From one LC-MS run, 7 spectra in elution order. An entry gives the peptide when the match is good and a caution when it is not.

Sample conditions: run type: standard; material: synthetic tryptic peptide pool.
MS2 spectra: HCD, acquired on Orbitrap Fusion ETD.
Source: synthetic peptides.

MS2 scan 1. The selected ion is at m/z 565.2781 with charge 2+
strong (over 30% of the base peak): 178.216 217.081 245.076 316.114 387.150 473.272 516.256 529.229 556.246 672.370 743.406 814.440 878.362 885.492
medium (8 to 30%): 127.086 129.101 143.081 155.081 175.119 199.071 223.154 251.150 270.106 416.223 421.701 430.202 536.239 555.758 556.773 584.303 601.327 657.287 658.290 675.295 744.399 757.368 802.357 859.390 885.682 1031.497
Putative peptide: EEGGLDLPSGR (0.55); another sequence or form (0.45)
Explained peaks: 175.119 (y1); 416.223 (y4); 814.440 (y8); 316.114 (b3); 556.773 (prec-NH3²⁺)

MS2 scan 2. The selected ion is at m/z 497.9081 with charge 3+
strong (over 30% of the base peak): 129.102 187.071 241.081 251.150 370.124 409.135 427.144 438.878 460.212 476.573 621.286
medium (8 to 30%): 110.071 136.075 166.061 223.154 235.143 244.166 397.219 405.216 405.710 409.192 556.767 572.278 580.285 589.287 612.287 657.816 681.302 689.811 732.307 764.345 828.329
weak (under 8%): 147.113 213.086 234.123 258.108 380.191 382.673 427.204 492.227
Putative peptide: no peptide assigned

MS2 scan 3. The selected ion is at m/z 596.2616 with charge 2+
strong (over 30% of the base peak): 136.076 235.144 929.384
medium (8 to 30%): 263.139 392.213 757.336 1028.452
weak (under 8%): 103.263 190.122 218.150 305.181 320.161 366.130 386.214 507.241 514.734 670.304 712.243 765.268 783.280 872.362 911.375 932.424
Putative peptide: unassigned

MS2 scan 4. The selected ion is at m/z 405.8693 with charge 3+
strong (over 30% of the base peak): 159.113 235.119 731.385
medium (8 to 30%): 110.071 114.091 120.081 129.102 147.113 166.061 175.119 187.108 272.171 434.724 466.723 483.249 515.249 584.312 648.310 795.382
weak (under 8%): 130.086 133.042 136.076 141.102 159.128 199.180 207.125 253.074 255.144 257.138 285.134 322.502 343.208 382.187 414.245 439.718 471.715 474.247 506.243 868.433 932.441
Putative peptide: SVPHFSM(ox)AAPR (0.98)
Matched intensity: 84% | Cleavages seen: 8 of 10 | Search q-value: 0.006
Explained peaks: 175.119 (y1); 272.171 (y2); 343.208 (y3); 414.245 (y4); 648.310 (y6); 795.382 (y7); 932.441 (y8); 466.723 (y8²⁺); 515.249 (y9²⁺); 187.108 (b2); 255.144 (y2-NH3); 584.312 (y6-CH4SO); 731.385 (y7-CH4SO); 868.433 (y8-CH4SO); 434.724 (y8-CH4SO²⁺); 483.249 (y9-CH4SO²⁺); 506.243 (y9-H2O²⁺); 159.113 (a2); 207.125 (int. PH-CO); 235.119 (int. PH); 257.138 (int. HF-CO); 285.134 (int. HF); 382.187 (int. PHF); 110.071 (imm H); 120.081 (imm F)

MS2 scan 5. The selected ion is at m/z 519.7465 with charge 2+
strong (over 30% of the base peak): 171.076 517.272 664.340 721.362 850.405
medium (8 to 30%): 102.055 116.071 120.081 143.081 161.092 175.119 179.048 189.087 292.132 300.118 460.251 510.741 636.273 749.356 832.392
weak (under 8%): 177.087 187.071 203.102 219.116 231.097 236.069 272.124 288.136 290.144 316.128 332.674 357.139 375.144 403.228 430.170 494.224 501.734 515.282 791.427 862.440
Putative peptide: no confident match

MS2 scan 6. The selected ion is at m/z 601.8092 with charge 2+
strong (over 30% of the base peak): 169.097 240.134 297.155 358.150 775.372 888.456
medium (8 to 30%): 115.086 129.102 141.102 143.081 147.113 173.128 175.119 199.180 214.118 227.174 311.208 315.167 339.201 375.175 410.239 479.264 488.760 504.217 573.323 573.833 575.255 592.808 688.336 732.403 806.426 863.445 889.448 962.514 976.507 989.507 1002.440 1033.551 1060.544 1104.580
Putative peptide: none found

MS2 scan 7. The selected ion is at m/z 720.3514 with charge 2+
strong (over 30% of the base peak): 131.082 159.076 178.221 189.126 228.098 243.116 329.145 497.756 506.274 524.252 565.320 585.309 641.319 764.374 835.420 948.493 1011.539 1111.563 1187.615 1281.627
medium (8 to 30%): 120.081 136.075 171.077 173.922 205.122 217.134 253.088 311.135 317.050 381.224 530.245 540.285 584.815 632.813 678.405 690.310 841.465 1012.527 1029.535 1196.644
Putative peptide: no reliable match